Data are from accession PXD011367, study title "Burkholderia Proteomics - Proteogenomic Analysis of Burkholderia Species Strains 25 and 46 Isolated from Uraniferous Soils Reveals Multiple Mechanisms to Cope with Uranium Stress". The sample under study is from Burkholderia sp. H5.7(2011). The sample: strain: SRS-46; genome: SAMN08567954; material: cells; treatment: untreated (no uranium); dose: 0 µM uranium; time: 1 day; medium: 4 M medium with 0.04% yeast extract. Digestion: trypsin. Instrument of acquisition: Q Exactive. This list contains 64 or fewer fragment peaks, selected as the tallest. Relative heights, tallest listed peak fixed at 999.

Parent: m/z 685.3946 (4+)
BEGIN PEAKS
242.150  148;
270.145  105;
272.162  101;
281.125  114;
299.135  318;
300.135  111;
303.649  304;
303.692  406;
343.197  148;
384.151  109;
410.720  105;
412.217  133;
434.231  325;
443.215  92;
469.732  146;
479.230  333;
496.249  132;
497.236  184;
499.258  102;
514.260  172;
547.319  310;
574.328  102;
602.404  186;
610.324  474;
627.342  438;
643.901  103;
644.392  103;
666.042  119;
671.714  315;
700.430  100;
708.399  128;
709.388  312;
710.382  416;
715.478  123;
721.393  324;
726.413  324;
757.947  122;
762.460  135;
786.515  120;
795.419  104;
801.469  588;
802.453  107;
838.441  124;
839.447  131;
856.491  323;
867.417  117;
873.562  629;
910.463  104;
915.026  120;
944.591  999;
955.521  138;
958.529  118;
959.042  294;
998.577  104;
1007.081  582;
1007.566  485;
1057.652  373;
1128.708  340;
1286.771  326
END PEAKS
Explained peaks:
* 602.404 = y5
* 715.478 = y6 +L
* 786.515 = y7 +A
* 873.562 = y8 +S
* 944.591 = y9 +A
* 1057.652 = y10 +I
* 1128.708 = y11 +A
* 1286.771 = y13 +GT
* 643.901 = y13^2
* 700.430 = y14^2 +L
* 757.947 = y15^2 +D
* 801.469 = y16^2 +S
* 915.026 = y18^2 +NL
* 958.529 = y19^2 +S
* 1007.081 = y20^2 +P
* 671.714 = y20^3
* 300.135 = b3 +QGN
* 514.260 = b5 +TL
* 627.342 = b6 +I
* 726.413 = b7 +V
* 384.151 = b4-NH3
* 496.249 = b5-H2O
* 497.236 = b5-NH3
* 610.324 = b6-NH3
* 708.399 = b7-H2O
* 709.388 = b7-NH3
* 272.162 = int LGT
* 281.125 = int PSN-H2O
* 299.135 = int PSN
* 343.197 = int LGTA
* 412.217 = int PSNL
Top candidate: QGNTLIVPSNLSDLGTAIASALSIVKR - very strong, 99%
PTMs: none; Chemical formula: C119H208N34O39; Calculated mass: 2737.5338 Da; Error: +5.7 ppm; Explained intensity: 60%; Bonds covered: 17 of 26; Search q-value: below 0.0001; From protein: Paraslipin (DF015_07990, A0AB74DB25); Precursor neutral mass: 2737.549 Da